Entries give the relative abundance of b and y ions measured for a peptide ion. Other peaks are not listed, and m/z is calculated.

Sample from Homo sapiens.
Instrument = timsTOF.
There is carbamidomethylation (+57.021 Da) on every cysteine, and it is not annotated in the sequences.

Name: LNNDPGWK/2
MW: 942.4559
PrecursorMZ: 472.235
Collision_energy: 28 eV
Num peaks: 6
390.214 33 y3
457.204 20 b4
487.266 100 y4
602.293 21 y5
716.336 55 y6
830.379 43 y7

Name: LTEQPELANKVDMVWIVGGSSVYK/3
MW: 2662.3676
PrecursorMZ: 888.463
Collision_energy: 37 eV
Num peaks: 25
310.176 30 y2
344.182 25 b3
409.245 38 y3
472.240 49 b4
496.277 53 y4
548.295 48 y10++
640.330 14 y6
669.849 100 b12++
697.352 42 y7
698.336 6 b6
735.369 35 b13++
784.903 43 b14++
796.420 52 y8
811.420 32 b7
877.943 51 b15++
882.457 27 b8
909.504 30 y9
934.485 44 b16++
984.019 79 b17++
1012.530 26 b18++
1095.583 41 y10
1096.575 31 y20++
1160.604 52 y21++
1275.649 56 y23++
1568.799 40 b14

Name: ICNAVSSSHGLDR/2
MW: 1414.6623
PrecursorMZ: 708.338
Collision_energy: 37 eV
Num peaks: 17
274.122 46 b2
388.165 54 b3
403.230 44 y3
459.202 86 b4
460.251 47 y4
558.270 13 b5
597.310 38 y5
684.342 44 y6
771.374 42 y7
858.406 100 y8
956.425 16 b9
957.475 35 y9
1013.447 26 b10
1028.512 15 y10
1126.531 48 b11
1142.555 55 y11
1241.558 7 b12

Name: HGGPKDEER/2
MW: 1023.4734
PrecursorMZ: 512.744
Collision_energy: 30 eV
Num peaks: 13
195.088 25 b2
252.109 41 b3
304.162 26 y2
433.204 32 y3
477.257 19 b5
548.231 46 y4
592.284 26 b6
676.326 25 y5
721.326 15 b7
773.379 22 y6
830.400 100 y7
850.369 33 b8
887.422 90 y8